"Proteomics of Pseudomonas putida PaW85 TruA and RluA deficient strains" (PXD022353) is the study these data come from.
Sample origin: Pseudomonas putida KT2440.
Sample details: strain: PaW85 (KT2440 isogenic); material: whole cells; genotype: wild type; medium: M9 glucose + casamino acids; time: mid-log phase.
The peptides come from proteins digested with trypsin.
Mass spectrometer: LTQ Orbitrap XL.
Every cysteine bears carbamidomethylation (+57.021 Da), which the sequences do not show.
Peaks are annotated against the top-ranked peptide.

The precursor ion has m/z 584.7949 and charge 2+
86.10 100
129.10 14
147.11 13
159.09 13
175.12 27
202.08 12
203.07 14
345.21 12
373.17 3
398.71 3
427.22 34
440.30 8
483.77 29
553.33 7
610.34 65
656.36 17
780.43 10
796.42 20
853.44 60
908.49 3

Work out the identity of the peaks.
| m/z | ion |
|---|---|
| 175.12 | y1 |
| 610.34 | y5 |
| 796.42 | y6 |
| 398.71 | y6^2 |
| 853.44 | y7 |
| 427.22 | y7^2 |
| 483.77 | y8^2 |
| 203.07 | b2 |
| 373.17 | b4 |
| 86.10 | imm. L/I |
| 159.09 | imm. W |

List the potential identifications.
1) SDIGWGHQIR	secure, 99%

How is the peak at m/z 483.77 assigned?
The identity of the m/z 483.77 peak is y8^2: the last 8 residues (IGWGHQIR), charge 2+.

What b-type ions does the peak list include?
b2 and b4.

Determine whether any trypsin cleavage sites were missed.
No missed cleavages.